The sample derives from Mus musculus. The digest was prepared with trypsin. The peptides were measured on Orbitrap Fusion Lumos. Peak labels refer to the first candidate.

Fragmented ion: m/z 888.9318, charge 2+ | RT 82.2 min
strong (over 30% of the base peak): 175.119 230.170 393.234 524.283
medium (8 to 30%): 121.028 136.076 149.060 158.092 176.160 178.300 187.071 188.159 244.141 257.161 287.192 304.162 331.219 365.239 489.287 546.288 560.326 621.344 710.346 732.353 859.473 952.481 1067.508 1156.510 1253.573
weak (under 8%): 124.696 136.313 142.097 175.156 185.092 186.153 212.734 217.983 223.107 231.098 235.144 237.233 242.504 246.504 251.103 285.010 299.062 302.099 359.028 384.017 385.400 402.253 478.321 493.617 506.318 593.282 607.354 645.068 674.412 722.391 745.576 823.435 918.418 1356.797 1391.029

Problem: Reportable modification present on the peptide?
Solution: Yes, this peptide has a TMT 6/10/11-plex tag on the N-terminus.

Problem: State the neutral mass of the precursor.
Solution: 1775.849 Da, i.e. (m/z − 1.00728) × 2.

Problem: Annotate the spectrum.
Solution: 136.076 is imm. Y; 158.092 is y1-17; 175.119 is y1; 230.170 is whole tag; 257.161 is y2-17; 302.099 is internal-DAD; 365.239 is a1; 393.234 is b1; 478.321 is a2; 506.318 is b2; 524.283 is y4; 621.344 is b3; 710.346 is y6; 722.391 is b4; 823.435 is b5; 952.481 is b6; 1067.508 is b7; 1156.510 is y10; 1253.573 is b9

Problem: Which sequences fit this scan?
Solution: (tmt)-YLDTTEDADSYVR
Reliability: high, 99%

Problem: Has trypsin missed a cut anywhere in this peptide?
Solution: None were missed.